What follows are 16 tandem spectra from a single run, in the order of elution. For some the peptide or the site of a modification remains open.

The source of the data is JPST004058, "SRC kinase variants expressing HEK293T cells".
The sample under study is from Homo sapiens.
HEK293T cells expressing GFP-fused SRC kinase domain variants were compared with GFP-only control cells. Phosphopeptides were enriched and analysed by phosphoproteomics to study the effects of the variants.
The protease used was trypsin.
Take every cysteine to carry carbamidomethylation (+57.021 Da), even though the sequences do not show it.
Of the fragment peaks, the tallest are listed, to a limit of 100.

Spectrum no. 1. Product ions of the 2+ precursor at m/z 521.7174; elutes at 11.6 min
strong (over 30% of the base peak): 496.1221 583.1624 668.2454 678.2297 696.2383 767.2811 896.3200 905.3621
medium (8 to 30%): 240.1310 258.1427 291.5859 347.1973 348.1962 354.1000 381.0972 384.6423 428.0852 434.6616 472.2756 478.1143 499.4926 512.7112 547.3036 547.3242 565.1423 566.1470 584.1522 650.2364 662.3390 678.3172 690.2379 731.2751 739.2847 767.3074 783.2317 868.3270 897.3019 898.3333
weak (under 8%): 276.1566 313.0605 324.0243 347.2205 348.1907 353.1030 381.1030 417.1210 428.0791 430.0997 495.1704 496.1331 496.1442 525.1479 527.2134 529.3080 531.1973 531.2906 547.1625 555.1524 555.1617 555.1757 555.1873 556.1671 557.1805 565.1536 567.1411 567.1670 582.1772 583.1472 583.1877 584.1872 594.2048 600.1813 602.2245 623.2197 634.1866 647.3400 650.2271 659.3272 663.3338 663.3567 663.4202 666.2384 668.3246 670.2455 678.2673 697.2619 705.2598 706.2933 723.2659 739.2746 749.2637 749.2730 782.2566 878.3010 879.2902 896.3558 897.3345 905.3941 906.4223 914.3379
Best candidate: HY[Phospho]DSIAEK [0.99]
Calculated mass: 1041.4168 Da; Share of listed intensity explained: 56%; Backbone bonds with an ion: 7 of 7; Protein match: AP-1 complex-associated regulatory protein (AP1AR, Q63HQ0); Organism: Homo sapiens
Assignments:
276.1566 → y2
347.1973 → y3
547.3036 → y5
662.3390 → y6
905.3621 → y7
381.0972 → b2
496.1221 → b3
583.1624 → b4
696.2383 → b5
767.2811 → b6
896.3200 → b7
258.1427 → y2-H2O
529.3080 → y5-H2O
478.1143 → b3-H2O
565.1423 → b4-H2O
678.2297 → b5-H2O
749.2637 → b6-H2O
878.3010 → b7-H2O
353.1030 → a2
555.1617 → a4
668.2454 → a5
739.2847 → a6
868.3270 → a7
512.7112 → prec-H2O++

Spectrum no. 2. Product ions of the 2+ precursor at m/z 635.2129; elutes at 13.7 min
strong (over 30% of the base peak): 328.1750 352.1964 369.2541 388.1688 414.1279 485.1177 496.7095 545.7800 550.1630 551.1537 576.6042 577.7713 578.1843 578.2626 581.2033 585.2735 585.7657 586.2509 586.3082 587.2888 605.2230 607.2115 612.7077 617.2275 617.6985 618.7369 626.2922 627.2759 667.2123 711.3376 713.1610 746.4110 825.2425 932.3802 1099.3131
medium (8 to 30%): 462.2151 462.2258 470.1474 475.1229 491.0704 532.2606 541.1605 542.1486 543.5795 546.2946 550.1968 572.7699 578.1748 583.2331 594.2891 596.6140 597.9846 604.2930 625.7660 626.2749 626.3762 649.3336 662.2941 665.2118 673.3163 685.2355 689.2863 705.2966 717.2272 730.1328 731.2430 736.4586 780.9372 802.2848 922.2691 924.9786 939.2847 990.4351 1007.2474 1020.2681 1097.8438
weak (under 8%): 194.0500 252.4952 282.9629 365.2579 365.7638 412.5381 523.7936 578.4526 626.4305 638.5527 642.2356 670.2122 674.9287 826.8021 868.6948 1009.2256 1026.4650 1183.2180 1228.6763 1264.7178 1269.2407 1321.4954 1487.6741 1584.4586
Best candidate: GICNCSY[Phospho]CR [0.99]
Calculated mass: 1268.4138 Da; Share of listed intensity explained: 17%; Backbone bonds with an ion: 5 of 8; Protein match: Cell division cycle-associated 7-like protein (CDCA7L, Q96GN5); Organism: Homo sapiens
Assignments:
578.1748 → y3
665.2118 → y4
825.2425 → y5
939.2847 → y6
470.1474 → y6++
1099.3131 → y7
550.1630 → y7++
605.2230 → b5
922.2691 → y6-NH3
541.1605 → y7-H2O++

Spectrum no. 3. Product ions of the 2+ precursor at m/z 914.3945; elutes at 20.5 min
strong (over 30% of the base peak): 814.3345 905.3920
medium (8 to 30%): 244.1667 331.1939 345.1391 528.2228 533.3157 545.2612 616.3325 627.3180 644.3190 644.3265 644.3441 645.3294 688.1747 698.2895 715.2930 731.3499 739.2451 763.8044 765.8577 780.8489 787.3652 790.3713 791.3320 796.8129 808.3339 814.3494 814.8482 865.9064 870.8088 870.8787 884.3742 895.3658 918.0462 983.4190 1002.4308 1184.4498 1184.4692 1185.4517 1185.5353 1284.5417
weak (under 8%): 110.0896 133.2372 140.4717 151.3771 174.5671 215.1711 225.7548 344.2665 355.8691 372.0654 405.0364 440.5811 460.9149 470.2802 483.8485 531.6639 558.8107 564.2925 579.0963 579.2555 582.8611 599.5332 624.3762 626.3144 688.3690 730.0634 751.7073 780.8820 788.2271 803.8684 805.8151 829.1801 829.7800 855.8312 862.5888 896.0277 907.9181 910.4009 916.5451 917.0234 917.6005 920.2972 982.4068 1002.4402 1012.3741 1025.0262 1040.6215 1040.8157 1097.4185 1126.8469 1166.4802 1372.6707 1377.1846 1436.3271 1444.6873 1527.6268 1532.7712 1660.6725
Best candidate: SITDQVSDSSPY[Phospho]HSPK [0.99]
Calculated mass: 1826.7724 Da; Share of listed intensity explained: 41%; Backbone bonds with an ion: 11 of 15; Protein match: Paired box protein Pax-9 (PAX9, P55771); Organism: Homo sapiens
Assignments:
244.1667 → y2
331.1939 → y3
808.3339 → y6
895.3658 → y7
982.4068 → y8
1097.4185 → y9
1184.4692 → y10
763.8044 → y13++
814.3345 → y14++
870.8787 → y15++
545.2612 → b5
644.3265 → b6
731.3499 → b7
805.8151 → y14-NH3++
528.2228 → b5-NH3
626.3144 → b6-H2O
1002.4402 → b10-H2O
616.3325 → a6
905.3920 → prec-H2O++
345.1391 → internal TDQ

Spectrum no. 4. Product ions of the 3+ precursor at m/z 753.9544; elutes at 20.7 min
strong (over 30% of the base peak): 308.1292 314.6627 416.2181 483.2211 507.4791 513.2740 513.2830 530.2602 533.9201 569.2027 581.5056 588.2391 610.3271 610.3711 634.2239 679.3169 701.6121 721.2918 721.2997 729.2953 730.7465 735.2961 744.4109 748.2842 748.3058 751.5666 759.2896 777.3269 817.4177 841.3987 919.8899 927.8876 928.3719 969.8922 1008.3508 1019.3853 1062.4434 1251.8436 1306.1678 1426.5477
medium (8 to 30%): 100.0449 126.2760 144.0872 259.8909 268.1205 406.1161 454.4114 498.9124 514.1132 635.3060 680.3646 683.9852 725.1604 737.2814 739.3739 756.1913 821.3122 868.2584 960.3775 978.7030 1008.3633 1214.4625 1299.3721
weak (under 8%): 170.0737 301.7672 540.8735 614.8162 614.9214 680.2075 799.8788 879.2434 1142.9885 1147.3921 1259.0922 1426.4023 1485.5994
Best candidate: S[Phospho]HTPSFTSCSSSHS[Phospho]PPGPSR [0.65]; or SHT[Phospho]PSFTSCSSSHS[Phospho]PPGPSR [0.05]
Assignments under the best match:
416.2181 → y4
513.2740 → y5
610.3271 → y6
777.3269 → y7
588.2391 → y11++
927.8876 → y17++
406.1161 → b3
969.8922 → y18-NH3++
308.1292 → b3-H3PO4
721.2997 → prec-H3PO4+++
748.2842 → prec-NH3+++

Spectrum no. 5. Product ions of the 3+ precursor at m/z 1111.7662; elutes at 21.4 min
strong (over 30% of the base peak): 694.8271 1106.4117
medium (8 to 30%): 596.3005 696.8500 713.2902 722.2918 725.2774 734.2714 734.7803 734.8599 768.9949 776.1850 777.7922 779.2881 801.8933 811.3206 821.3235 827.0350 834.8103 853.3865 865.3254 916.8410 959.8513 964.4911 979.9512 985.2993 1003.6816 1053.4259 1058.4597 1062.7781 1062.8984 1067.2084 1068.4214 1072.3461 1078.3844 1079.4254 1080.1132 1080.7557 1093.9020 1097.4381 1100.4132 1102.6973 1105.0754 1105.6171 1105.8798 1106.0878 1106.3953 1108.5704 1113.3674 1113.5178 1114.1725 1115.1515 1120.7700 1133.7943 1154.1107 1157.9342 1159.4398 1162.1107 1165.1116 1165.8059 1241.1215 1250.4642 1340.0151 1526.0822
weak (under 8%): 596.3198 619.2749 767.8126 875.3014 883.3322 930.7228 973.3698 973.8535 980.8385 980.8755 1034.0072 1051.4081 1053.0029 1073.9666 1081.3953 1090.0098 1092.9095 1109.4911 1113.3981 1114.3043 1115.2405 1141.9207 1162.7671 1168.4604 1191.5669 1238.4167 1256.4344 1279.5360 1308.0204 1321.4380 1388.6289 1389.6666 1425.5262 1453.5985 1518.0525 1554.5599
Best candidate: GYNHGQGSYSYSNSYNSPGGGGGSDY[Phospho]NYESK [0.45]; or GYNHGQGSYSYSNSYNSPGGGGGSDYNY[Phospho]ESK [0.40]
Protein match: Interleukin enhancer-binding factor 3 (ILF3, Q12906); Organism: Homo sapiens
Assignments under the best match:
883.3322 → y6
1256.4344 → y11
734.2714 → y14++
1554.5599 → y15
777.7922 → y15++
834.8103 → y16++
959.8513 → y18++
1141.9207 → y21++
1051.4081 → b10
1168.4604 → b24++
865.3254 → y6-H2O
1238.4167 → y11-H2O
725.2774 → y14-H2O++
973.3698 → b18-H2O++
1159.4398 → b24-H2O++
1106.0878 → prec-NH3+++

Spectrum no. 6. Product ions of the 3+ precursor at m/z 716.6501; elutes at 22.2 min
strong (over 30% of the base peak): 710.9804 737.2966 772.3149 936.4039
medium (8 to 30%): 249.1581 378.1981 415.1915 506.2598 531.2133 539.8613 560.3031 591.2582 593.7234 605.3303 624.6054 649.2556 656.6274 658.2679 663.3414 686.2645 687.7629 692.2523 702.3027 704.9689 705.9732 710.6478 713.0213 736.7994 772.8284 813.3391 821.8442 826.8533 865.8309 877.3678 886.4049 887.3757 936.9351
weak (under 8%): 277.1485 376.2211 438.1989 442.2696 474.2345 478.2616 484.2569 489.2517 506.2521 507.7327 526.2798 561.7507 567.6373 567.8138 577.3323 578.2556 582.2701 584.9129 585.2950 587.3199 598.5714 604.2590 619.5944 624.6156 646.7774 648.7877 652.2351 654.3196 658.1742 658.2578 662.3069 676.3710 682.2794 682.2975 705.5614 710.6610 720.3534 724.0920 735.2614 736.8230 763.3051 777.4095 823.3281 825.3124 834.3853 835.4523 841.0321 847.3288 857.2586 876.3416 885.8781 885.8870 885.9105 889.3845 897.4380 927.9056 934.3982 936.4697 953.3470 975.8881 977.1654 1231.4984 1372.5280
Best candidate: YLTQVATGQPHEGSSY[Phospho]SSR [0.85]
Calculated mass: 2146.9321 Da; Share of listed intensity explained: 42%; Backbone bonds with an ion: 7 of 18; Protein match: Mediator of RNA polymerase II transcription subunit 11 (MED11, Q9P086); Organism: Homo sapiens
Assignments:
593.7234 → y10++
686.2645 → y12++
736.7994 → y13++
772.3149 → y14++
821.8442 → y15++
885.8781 → y16++
936.4039 → y17++
624.6054 → y17+++
378.1981 → b3
506.2598 → b4
605.3303 → b5
676.3710 → b6
777.4095 → b7
649.2556 → y11-NH3++
763.3051 → y14-H2O++
813.3391 → y15-NH3++
877.3678 → y16-NH3++
587.3199 → b5-H2O
654.3196 → b12-H2O++
249.1581 → a2
577.3323 → a5
710.6478 → prec-H2O+++
710.9804 → prec-NH3+++

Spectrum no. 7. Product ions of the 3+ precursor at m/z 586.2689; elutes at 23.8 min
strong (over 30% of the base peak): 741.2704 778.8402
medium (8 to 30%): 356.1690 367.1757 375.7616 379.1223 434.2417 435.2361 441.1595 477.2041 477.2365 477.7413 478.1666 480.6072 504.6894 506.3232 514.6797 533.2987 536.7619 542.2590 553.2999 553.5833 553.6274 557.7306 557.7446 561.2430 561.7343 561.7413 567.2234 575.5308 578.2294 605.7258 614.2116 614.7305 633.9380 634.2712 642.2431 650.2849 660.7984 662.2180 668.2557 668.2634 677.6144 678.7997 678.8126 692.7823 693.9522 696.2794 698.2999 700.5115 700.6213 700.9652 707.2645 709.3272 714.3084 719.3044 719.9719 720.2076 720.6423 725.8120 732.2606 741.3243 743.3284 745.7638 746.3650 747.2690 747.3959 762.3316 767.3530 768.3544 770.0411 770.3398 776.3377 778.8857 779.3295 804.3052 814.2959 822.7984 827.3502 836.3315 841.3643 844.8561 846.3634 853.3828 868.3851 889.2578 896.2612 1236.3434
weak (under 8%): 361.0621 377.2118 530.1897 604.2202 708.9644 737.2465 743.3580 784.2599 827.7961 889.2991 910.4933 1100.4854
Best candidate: TVAEGHGDTLY[Phospho]VGTTR [0.99]
Calculated mass: 1755.7829 Da; Share of listed intensity explained: 20%; Backbone bonds with an ion: 10 of 15; Protein match: Echinoderm microtubule-associated protein-like 2 (EML2, O95834); Organism: Homo sapiens
Assignments:
377.2118 → y3
434.2417 → y4
533.2987 → y5
776.3377 → y6
650.2849 → y11++
678.7997 → y12++
743.3284 → y13++
778.8402 → y14++
868.3851 → b9
741.3243 → b14++
770.3398 → y14-NH3++

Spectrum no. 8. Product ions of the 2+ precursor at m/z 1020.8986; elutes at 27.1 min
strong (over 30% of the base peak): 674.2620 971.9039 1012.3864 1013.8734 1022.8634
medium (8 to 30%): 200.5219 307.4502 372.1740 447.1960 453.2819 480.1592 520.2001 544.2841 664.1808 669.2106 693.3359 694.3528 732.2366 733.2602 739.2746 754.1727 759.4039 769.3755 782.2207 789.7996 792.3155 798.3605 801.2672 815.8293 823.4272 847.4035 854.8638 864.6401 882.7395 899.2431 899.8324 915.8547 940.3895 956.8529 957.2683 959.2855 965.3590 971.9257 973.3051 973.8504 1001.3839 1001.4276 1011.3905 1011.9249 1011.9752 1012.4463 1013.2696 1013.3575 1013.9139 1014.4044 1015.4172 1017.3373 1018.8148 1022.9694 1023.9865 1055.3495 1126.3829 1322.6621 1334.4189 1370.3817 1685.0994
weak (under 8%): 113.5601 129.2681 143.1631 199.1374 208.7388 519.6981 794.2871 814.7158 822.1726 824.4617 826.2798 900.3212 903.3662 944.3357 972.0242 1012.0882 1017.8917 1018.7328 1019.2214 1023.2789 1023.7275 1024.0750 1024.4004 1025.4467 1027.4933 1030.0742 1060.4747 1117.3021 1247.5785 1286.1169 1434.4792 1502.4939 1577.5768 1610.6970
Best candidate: NKPLSDMELNS[Phospho]SSEDS[Phospho]K [0.35]; or NKPLSDMELNSSS[Phospho]EDS[Phospho]K [0.20]; or NKPLSDMELNSS[Phospho]SEDS[Phospho]K [0.10]; or NKPLSDMELNS[Phospho]SS[Phospho]EDSK [0.10]
Assignments under the best match:
732.2366 → y6
899.2431 → y7
1013.2696 → y8
1126.3829 → y9
899.8324 → y15++
453.2819 → b4
801.2672 → y7-H3PO4
971.9039 → prec-H3PO4++
1012.3864 → prec-NH3++

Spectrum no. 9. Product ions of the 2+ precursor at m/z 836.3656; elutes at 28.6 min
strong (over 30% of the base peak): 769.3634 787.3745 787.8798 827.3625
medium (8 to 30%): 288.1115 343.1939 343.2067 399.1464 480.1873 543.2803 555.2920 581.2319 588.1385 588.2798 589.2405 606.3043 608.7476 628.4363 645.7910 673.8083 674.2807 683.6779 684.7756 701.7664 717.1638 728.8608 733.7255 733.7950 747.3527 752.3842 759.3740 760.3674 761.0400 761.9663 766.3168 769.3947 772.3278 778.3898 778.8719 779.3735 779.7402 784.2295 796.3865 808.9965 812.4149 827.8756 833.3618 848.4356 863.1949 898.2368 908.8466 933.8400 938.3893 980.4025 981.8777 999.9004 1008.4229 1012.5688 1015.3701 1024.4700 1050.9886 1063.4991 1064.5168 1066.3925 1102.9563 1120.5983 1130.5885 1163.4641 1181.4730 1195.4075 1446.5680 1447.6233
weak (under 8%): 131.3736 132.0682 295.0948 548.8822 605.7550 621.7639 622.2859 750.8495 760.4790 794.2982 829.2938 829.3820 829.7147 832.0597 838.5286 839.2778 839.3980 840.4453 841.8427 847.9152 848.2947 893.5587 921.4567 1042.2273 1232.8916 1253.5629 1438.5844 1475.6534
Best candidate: KPSS[Phospho]ETDIENWASK [0.50]; or KPS[Phospho]SETDIENWASK [0.45]
Protein match: Rho GTPase-activating protein 39 (ARHGAP39, Q9C0H5); Organism: Homo sapiens
Assignments under the best match:
1063.4991 → y9
1446.5680 → y12
772.3278 → y13++
480.1873 → b4
938.3893 → b8
1181.4730 → b10
1438.5844 → b12
588.2798 → y5-NH3
1163.4641 → b10-H2O
787.3745 → prec-H3PO4++
827.3625 → prec-H2O++
787.8798 → prec-H3PO4++ M+1

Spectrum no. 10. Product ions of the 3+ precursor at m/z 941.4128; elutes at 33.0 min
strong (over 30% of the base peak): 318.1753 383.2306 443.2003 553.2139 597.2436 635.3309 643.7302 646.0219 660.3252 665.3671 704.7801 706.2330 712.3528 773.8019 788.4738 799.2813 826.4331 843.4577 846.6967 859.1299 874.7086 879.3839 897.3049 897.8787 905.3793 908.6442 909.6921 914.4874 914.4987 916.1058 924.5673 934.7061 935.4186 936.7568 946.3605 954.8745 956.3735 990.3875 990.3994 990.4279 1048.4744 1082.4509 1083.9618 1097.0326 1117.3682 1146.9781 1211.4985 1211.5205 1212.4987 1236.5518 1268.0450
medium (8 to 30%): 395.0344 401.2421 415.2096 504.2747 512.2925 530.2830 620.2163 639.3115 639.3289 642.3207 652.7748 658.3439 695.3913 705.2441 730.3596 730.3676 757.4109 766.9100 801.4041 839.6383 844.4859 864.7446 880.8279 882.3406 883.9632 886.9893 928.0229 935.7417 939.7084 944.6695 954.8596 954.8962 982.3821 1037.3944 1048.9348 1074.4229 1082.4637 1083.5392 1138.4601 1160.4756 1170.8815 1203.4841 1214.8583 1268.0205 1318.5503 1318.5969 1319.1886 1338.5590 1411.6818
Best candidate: SVTLEEAIAEQNESERCEY[Phospho]SVGNK [0.98]
Calculated mass: 2821.2113 Da; Share of listed intensity explained: 26%; Backbone bonds with an ion: 13 of 23; Protein match: BCL-6 corepressor (BCOR, Q6W2J9); Organism: Homo sapiens
Assignments:
318.1753 → y3
504.2747 → y5
704.7801 → y11++
954.8745 → y15++
990.3994 → y16++
1082.4509 → y18++
1146.9781 → y19++
1211.4985 → y20++
1268.0450 → y21++
1318.5503 → y22++
401.2421 → b4
530.2830 → b5
730.3596 → b7
843.4577 → b8
914.4874 → b9
1203.4841 → b20++
1338.5590 → b23++
946.3605 → y15-NH3++
1138.4601 → y19-NH3++
383.2306 → b4-H2O
712.3528 → b7-H2O
935.4186 → prec-H2O+++
935.7417 → prec-NH3+++

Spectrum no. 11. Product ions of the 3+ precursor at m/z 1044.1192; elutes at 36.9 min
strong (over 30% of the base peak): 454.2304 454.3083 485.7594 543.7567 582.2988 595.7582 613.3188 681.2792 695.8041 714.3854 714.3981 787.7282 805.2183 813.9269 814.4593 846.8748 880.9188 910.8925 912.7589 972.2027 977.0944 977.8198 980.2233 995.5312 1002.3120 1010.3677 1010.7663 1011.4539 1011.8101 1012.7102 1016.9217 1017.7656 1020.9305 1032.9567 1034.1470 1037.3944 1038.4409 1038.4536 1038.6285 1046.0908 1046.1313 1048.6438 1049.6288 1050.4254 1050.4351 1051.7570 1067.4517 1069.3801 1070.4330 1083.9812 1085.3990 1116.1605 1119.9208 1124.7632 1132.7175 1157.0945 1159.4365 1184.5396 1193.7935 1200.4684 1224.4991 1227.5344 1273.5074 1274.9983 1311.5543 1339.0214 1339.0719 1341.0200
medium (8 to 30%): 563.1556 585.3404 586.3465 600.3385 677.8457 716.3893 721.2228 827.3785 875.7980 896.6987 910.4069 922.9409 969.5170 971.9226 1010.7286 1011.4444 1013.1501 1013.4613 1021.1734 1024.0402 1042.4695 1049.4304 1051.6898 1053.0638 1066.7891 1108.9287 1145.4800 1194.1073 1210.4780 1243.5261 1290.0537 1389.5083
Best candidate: TREEEEDSTIEASDQVS[Phospho]DDTVEMPLPK [0.40]; or TREEEEDSTIEASDQVSDDT[Phospho]VEMPLPK [0.25]; or TREEEEDS[Phospho]TIEASDQVSDDTVEMPLPK [0.10]; or T[Phospho]REEEEDSTIEASDQVSDDTVEMPLPK [0.05]
Assignments under the best match:
454.3083 → y4
585.3404 → y5
714.3854 → y6
1311.5543 → y11
1243.5261 → y22++
595.7582 → b10++
695.8041 → b12++
910.4069 → b16++
1108.9287 → b19++
1159.4365 → b20++
1273.5074 → b22++
1339.0214 → b23++
1200.4684 → b21-NH3++
1224.4991 → b22-H3PO4++
1290.0537 → b23-H3PO4++
1011.4539 → prec-H3PO4+++
1038.4409 → prec-NH3+++

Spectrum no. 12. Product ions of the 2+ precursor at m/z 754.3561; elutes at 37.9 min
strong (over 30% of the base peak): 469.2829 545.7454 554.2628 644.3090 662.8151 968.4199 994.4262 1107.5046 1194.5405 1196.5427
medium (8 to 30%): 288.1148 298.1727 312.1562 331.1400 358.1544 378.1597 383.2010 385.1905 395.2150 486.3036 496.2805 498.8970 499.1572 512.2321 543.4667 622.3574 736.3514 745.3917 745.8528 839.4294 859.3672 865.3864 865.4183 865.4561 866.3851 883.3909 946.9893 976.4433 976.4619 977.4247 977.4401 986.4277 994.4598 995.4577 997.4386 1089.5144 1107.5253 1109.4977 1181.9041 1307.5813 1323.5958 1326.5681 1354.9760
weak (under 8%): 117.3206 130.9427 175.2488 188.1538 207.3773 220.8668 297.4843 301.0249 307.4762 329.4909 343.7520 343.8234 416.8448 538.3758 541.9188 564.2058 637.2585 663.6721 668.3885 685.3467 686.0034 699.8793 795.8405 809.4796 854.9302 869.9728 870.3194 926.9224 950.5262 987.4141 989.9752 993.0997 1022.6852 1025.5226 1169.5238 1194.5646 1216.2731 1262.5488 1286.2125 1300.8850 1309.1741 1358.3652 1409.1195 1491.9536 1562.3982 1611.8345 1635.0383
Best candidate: ALESIEY[Phospho]VQTFK [0.98]
Calculated mass: 1506.7007 Da; Share of listed intensity explained: 32%; Backbone bonds with an ion: 6 of 11; Protein match: Serine/threonine-protein phosphatase 4 regulatory subunit 3B (PPP4R3B, Q5MIZ7); Organism: Homo sapiens
Assignments:
622.3574 → y5
865.3864 → y6
994.4262 → y7
1107.5046 → y8
554.2628 → y8++
1194.5405 → y9
1323.5958 → y10
1089.5144 → y8-H2O
545.7454 → y8-NH3++
496.2805 → b5-H2O
1196.5427 → b10-H2O
745.8528 → prec-NH3++

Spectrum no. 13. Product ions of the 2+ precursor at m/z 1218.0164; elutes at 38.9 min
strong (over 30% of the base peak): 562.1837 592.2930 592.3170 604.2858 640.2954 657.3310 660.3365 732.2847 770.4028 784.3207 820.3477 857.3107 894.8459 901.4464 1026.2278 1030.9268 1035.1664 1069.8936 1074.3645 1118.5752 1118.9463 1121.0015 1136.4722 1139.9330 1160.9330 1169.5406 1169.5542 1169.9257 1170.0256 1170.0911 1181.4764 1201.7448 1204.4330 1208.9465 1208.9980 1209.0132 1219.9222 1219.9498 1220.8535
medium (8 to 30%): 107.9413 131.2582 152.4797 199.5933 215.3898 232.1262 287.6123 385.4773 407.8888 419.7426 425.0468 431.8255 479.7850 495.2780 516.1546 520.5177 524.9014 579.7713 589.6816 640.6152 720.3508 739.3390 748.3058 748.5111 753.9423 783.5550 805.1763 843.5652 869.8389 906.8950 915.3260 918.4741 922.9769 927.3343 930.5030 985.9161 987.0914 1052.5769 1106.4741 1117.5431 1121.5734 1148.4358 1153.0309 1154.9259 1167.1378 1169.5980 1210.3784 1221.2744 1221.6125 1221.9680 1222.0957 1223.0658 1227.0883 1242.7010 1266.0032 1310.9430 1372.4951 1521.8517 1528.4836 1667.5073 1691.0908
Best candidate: LSLNNDIFEANSDS[Phospho]DQQSETK [0.80]; or LSLNNDIFEANS[Phospho]DSDQQSETK [0.10]
Protein match: M-phase phosphoprotein 8 (MPHOSPH8, Q99549); Organism: Homo sapiens
Assignments under the best match:
592.2930 → y5
720.3508 → y6
1204.4330 → y10
770.4028 → b7
1117.5431 → b10
1372.4951 → y12-NH3
784.3207 → y14-H3PO4++
640.2954 → b6-NH3
1209.0132 → prec-H2O++

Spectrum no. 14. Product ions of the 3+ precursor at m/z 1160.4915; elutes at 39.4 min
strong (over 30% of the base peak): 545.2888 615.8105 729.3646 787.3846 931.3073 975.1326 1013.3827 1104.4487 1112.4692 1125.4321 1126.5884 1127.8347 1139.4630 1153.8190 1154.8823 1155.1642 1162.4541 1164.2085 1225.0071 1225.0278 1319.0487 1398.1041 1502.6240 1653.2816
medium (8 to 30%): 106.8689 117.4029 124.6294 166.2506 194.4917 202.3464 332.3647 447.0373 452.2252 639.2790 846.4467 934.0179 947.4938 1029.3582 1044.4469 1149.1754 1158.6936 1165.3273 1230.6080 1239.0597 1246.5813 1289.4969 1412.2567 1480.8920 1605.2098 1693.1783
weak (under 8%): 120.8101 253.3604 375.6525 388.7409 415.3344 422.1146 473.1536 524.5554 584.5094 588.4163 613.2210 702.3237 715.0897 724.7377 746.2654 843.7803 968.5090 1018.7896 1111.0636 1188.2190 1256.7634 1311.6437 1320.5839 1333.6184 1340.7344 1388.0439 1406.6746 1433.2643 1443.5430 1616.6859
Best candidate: DHGFEVASTS[Phospho]PEDESPGSNPEPDATPFQEGLR [0.20]; or DHGFEVASTSPEDES[Phospho]PGSNPEPDATPFQEGLR [0.20]; or DHGFEVAS[Phospho]TSPEDESPGSNPEPDATPFQEGLR [0.10]
Assignments under the best match:
846.4467 → y7
947.4938 → y8
1230.6080 → y11
615.8105 → y11++
1319.0487 → y24++
1398.1041 → y26++
1125.4321 → b21++
1127.8347 → prec-H3PO4+++

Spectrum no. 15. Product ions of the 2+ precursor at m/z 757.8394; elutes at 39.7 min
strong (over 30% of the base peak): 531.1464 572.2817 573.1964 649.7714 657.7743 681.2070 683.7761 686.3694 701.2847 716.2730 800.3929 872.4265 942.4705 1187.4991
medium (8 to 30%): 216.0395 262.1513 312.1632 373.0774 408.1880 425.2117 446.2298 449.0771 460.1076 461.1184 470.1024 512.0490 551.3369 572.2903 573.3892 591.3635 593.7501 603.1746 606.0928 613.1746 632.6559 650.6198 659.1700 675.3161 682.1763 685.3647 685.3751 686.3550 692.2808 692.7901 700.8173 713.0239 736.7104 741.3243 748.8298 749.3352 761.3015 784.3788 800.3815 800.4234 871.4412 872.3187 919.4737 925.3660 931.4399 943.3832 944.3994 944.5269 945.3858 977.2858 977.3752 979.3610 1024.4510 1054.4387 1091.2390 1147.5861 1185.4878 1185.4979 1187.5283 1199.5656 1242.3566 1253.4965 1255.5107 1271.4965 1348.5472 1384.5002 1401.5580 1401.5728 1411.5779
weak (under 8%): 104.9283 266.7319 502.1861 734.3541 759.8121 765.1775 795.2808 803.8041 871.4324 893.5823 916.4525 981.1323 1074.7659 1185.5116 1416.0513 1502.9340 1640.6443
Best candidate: ISEY[Phospho]AADIFYSR [0.90]
Calculated mass: 1513.6490 Da; Share of listed intensity explained: 34%; Backbone bonds with an ion: 10 of 11; Protein match: Ubiquitin carboxyl-terminal hydrolase 48 (USP48, Q86UV5); Organism: Homo sapiens
Assignments:
262.1513 → y2
425.2117 → y3
572.2817 → y4
685.3647 → y5
800.3929 → y6
871.4324 → y7
942.4705 → y8
1185.4979 → y9
657.7743 → y10++
1401.5728 → y11
701.2847 → y11++
573.1964 → b4
943.3832 → b8
408.1880 → y3-NH3
692.2808 → y11-H2O++
925.3660 → b8-H2O
748.8298 → prec-H2O++
531.1464 → internal SEY[Phospho]A
749.3352 → prec-H2O++ M+1

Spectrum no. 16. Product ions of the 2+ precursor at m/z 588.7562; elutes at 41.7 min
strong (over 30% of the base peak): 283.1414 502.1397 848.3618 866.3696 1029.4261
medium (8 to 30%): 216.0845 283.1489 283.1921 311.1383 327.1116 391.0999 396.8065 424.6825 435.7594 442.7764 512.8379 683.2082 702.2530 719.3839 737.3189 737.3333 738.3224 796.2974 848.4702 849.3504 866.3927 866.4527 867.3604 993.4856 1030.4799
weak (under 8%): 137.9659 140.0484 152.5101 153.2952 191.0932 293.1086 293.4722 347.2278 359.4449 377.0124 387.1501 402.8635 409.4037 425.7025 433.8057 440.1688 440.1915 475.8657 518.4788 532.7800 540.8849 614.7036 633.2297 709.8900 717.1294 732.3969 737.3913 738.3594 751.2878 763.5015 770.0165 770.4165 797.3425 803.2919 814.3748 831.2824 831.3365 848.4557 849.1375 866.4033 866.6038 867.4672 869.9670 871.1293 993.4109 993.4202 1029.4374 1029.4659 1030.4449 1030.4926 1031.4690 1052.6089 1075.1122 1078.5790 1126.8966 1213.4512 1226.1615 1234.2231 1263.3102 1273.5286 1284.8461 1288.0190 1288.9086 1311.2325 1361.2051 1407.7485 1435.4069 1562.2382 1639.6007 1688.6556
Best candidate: FYEFY[Phospho]LSK [0.95]
Calculated mass: 1175.4940 Da; Share of listed intensity explained: 37%; Backbone bonds with an ion: 4 of 7; Protein match: Zinc finger MYM-type protein 3 (ZMYM3, Q14202); Organism: Homo sapiens
Assignments:
347.2278 → y3
737.3333 → y5
866.3696 → y6
1029.4374 → y7
311.1383 → b2
848.3618 → y6-H2O
849.3504 → y6-NH3
424.6825 → y6-H2O++
283.1414 → a2
633.2297 → internal EFY[Phospho]L
683.2082 → internal YEFY[Phospho]
1030.4449 → y7 M+1